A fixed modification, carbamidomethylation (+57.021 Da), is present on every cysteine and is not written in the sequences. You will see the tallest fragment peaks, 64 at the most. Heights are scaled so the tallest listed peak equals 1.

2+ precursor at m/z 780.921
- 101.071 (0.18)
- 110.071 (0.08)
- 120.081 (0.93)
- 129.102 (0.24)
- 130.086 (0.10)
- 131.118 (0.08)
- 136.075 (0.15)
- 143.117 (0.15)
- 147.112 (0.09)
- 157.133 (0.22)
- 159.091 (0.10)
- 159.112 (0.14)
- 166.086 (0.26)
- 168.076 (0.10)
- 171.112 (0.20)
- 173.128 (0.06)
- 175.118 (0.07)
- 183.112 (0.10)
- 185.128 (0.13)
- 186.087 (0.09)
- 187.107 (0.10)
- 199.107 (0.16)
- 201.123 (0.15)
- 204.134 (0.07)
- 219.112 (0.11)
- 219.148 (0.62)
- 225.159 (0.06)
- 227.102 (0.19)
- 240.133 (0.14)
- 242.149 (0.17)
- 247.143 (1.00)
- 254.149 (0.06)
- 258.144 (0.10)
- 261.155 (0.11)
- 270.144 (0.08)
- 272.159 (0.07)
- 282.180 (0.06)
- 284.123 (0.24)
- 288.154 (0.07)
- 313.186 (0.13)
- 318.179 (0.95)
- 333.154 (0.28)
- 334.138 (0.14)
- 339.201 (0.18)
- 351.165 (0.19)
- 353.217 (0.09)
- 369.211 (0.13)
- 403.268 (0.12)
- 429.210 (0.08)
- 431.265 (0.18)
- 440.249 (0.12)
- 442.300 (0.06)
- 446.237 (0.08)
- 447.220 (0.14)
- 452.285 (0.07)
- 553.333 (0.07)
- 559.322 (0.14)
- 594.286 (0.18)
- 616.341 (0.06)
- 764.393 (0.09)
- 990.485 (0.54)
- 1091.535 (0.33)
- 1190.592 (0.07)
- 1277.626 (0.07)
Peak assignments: 120.081 imm. F, 129.102 y(1)-H2O, 130.086 y(1)-NH3, 143.117 a(2), 147.112 y(1), 171.112 b(2), 187.107 y(2)-NH3, 204.134 y(2), 240.133 int. GLS-H2O, 258.144 int. GLS, 261.155 y(3), 270.144 int. SVT-H2O, 284.123 int. PEG, 288.154 int. SVT, 318.179 y(4), 334.138 int. FEG, 353.217 b(4)-H2O, 429.210 y(5)-H2O, 447.220 y(5), 452.285 b(5)-H2O, 553.333 b(6)-H2O, 594.286 y(6), 764.393 y(8), 990.485 y(10), 1091.535 y(11), 1190.592 y(12), 1277.626 y(13)
Peptide candidates:
1. LGLSVTPEGIFEGGGK [0.99]
Modifications: none
Monoisotopic mass: 1559.8195 Da
Share of listed intensity explained: 47%
Backbone bonds with an ion: 12 of 15
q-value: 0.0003
Organism: Brugia malayi
Order taken from the database: L1-G2, P7-E8, G9-I10

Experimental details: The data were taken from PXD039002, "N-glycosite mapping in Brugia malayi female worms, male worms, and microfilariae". The sample comes from Brugia malayi. Conditions of this sample: material: microfilariae; time: microfilariae; treatment: PNGase F deglycosylation in 18O water; extract: total tryptic peptides (no enrichment). Proteins were subjected to digestion with trypsin. Fragment spectra were generated by HCD and measured on Q Exactive.